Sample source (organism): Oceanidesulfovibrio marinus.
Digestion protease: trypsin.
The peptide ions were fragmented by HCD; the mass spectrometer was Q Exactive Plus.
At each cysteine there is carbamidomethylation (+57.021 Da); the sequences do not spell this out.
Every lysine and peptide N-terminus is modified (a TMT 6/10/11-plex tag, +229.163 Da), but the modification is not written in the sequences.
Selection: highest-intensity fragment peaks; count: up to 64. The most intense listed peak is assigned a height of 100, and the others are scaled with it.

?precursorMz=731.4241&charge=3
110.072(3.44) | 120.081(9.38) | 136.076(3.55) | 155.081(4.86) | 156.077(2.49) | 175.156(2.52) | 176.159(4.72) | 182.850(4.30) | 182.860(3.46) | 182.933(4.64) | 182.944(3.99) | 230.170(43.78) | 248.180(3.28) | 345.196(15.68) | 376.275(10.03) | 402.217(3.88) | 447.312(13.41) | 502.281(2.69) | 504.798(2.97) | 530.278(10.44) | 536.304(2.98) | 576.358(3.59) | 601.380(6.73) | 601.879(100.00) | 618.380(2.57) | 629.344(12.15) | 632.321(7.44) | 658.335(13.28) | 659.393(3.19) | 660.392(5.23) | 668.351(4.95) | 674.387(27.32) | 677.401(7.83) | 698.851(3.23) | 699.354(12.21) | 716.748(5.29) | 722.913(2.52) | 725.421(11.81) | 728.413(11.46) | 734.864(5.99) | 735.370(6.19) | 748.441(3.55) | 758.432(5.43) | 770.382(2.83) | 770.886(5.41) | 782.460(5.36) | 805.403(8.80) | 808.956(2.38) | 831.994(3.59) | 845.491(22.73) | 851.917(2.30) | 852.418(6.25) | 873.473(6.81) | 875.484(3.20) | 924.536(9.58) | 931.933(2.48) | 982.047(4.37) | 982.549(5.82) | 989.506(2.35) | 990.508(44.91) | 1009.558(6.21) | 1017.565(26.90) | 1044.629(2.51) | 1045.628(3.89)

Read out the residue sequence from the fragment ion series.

The 3+ precursor ion, m/z 731.4241, has neutral mass 2191.250 Da.

Beginning at water plus a proton (19.018), read the y ions from the C-terminus:
y1 376.275: +357.257 = K(+229.16)
y2 447.312: +71.037 = A
y3 576.358: +129.046 = E
y4 677.401: +101.043 = T
y5 748.441: +71.040 = A
y6 845.491: +97.050 = P
Final y -> MH+: 1346.77 = a gap, not read here

For the b series, read from the N-terminus and start from a proton (1.007):
b1 345.196: +344.189 = maybe D, after taking off the terminal +229.16
b2 402.217: +57.021 = G
b3 530.278: +128.061 = Q
b4 629.344: +99.066 = V
b5 728.413: +99.069 = V
b6 875.484: +147.071 = F
b7 990.508: +115.024 = D

b 990.508 plus y 845.491 differs from the neutral mass plus two protons by 357.27 = K(+229.16)

These singly charged ions give only part of the sequence: [344.189 Da]GQVVFDKPATEAK.

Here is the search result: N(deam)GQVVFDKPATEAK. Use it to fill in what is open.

The gap of 344.189 is (tmt)-N(deam), calculated 344.190.
Whole peptide: calculated 2191.246 Da, measured 2191.250.

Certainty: very strong, 99%
Peak identities: [(120.081, "imm F"), (230.170, "tag ion"), (345.196, "b1"), (376.275, "y1"), (402.217, "b2"), (447.312, "y2"), (502.281, "a3"), (530.278, "b3"), (576.358, "y3"), (601.879, "y7++"), (629.344, "b4"), (659.393, "y8++"), (674.387, "b8++"), (677.401, "y4"), (722.913, "b9++"), (725.421, "precursor-H2O+++"), (728.413, "b5"), (748.441, "y5"), (758.432, "b10++"), (782.460, "y10++"), (808.956, "b11++"), (831.994, "y11++"), (845.491, "y6"), (873.473, "b12++"), (875.484, "b6"), (924.536, "y13++"), (990.508, "b7")]